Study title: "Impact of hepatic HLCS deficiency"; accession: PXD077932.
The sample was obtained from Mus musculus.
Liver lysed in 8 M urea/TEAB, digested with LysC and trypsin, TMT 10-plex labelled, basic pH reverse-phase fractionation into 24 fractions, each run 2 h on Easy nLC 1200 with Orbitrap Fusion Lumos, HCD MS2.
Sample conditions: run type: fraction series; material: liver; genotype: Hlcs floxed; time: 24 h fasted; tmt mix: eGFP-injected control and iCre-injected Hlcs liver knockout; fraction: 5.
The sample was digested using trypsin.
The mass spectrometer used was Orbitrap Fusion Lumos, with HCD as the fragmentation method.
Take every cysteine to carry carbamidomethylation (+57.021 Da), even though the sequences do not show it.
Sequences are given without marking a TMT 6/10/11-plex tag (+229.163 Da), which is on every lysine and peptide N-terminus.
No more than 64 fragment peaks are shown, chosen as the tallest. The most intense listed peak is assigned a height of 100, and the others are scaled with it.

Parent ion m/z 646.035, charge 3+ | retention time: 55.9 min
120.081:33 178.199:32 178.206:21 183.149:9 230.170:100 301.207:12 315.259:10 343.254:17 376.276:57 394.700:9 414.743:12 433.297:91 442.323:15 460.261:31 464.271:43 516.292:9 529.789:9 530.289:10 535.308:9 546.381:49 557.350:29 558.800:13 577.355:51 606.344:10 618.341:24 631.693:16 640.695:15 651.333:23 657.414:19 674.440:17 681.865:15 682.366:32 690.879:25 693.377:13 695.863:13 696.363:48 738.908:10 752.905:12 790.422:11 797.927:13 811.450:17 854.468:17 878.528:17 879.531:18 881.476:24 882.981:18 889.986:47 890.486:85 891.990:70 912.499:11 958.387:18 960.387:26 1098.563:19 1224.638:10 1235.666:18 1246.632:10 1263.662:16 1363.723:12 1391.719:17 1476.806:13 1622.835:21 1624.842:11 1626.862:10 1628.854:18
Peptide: LVDRDTEGFQIGK, probability 0.99
Mods: only the fixed ones | Elemental formula: C80[13C]8H144N20[15N]2O26 | Monoisotopic mass: 1935.0831 Da | From protein: Short/branched chain specific acyl-CoA dehydrogenase, mitochondrial (Acadsb, Q9DBL1) | Measured neutral mass: 1935.083 Da | Residues whose order the peaks leave open: R4-D5, T6-E7, G8-F9
Interpreted peaks: tag ion = 230.170; y2+ = 433.297; y1+ = 376.276; y3+ = 546.381; imm. F = 120.081; b3+ = 557.350; y4-NH3+ = 657.414; b8-NH3+ = 1098.563; y6+ isotope = 879.531; b1+ = 343.254; y4+ = 674.440; b5-NH3+ = 811.450; y6+ = 878.528; b2+ = 442.323; y10-NH3++ = 681.865; b10++ = 695.863; b5++ = 414.743; b6-NH3+ = 912.499; a1+ = 315.259; b7++ isotope = 530.289; b7++ = 529.789